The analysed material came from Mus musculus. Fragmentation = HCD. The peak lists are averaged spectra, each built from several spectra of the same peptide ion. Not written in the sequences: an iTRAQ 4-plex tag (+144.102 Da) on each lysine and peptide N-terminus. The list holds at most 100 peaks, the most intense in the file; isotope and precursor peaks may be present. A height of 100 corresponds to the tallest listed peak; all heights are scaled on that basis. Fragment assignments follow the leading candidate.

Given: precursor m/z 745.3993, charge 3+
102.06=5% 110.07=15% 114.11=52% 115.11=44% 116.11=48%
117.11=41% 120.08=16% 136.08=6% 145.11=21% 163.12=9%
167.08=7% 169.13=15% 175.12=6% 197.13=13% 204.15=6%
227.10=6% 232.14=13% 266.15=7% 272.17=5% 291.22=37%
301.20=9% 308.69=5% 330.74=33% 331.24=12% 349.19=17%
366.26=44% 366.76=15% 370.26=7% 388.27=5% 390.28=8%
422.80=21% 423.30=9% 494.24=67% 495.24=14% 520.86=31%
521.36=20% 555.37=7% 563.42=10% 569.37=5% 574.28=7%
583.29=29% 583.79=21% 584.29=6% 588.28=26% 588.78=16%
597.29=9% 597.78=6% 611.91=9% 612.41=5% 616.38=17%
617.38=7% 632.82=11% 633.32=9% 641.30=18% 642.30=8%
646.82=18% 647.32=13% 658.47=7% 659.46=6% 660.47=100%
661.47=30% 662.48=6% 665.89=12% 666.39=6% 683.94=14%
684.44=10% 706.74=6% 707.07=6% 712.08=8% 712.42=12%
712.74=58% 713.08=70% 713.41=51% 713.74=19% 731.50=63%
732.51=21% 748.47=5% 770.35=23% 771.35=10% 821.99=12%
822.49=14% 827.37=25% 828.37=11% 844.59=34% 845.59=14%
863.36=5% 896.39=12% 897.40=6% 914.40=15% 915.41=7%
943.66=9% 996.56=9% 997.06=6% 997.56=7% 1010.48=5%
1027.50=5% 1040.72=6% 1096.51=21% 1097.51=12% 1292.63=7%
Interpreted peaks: 660.47 y3; 713.08 precursor-H3PO4^3 isotope; 494.24 b3; 731.50 y4; 712.74 precursor-H3PO4^3; 114.11 tag reporter; 713.41 precursor-H3PO4^3 2nd isotope; 116.11 tag reporter; 115.11 tag reporter; 366.26 y4^2; 117.11 tag reporter; 291.22 y1; 844.59 y5; 330.74 y3^2; 520.86 y7^2; 661.47 y3 isotope; 827.37 b6; 770.35 b5; 422.80 y5^2; 732.51 y4 isotope; 145.11 tag ion; 1096.51 b9-H3PO4; 521.36 y7^2 isotope; 713.74 precursor-H3PO4^3 3rd isotope; 641.30 b4; 120.08 imm(F); 914.40 b7; 366.76 y4^2 isotope; 169.13 int PV-CO; 845.59 y5 isotope; 495.24 b3 isotope; 683.94 y11-H3PO4^2; 822.49 y13-H3PO4^2 isotope; 197.13 int PV; 232.14 b1; 331.24 y3^2 isotope; 896.39 b7-H2O; 821.99 y13-H3PO4^2; 1097.51 b9-H3PO4 isotope; 828.37 b6 isotope; 684.44 y11-H3PO4^2 isotope; 563.42 y2; 771.35 b5 isotope; 423.30 y5^2 isotope; 611.91 y9-H3PO4^2; 943.66 y6; 642.30 b4 isotope; 370.26 int PK; 915.41 b7 isotope; 555.37 y8-H3PO4^2; 1292.63 b11-H3PO4; 662.48 y3 2nd isotope; 897.40 b7-H2O isotope; 1040.72 y7; 204.15 a1; 102.06 imm(E); 612.41 y9-H3PO4^2 isotope; 1027.50 b8
Ranking: {"SFDFEGSLS[Phospho]PVIAPKK": "near certain, 99%"}
Theoretical neutral mass: 2233.1761 Da
From protein: Anaphase-promoting complex subunit 1 (Anapc1, P53995)
Residues whose order the peaks leave open: F2-D3